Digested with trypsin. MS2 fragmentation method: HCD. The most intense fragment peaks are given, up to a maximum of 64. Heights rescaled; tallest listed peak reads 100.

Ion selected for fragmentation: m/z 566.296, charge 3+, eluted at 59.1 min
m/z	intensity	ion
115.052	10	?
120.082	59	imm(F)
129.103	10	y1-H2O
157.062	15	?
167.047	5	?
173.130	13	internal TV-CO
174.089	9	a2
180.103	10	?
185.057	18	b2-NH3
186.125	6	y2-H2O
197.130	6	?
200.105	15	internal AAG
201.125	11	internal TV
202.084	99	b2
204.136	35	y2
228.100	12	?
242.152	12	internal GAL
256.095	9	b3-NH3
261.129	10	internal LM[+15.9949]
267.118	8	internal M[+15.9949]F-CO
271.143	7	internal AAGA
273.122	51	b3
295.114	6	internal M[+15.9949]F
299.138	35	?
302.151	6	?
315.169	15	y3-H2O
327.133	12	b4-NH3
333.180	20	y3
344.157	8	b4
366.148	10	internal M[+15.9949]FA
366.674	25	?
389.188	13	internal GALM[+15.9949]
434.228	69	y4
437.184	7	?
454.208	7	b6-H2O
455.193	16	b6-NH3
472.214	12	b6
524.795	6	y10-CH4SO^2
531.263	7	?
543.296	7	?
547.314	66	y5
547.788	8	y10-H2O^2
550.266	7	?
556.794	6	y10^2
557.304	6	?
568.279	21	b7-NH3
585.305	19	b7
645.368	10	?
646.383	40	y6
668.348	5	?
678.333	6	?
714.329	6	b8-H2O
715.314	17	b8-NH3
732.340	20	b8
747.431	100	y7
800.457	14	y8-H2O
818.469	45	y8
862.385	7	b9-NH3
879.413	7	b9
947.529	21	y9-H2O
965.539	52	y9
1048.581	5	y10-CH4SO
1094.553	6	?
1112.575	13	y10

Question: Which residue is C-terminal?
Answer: K = lysine.

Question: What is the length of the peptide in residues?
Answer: Residue count: 17.

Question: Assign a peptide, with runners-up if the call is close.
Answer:
  SNAAGALM[+15.9949]FATVITEGK | very strong, 99%

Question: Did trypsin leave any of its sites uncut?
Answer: None were missed.

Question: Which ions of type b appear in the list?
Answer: b2, b3, b4, b6, b7, b8 and b9.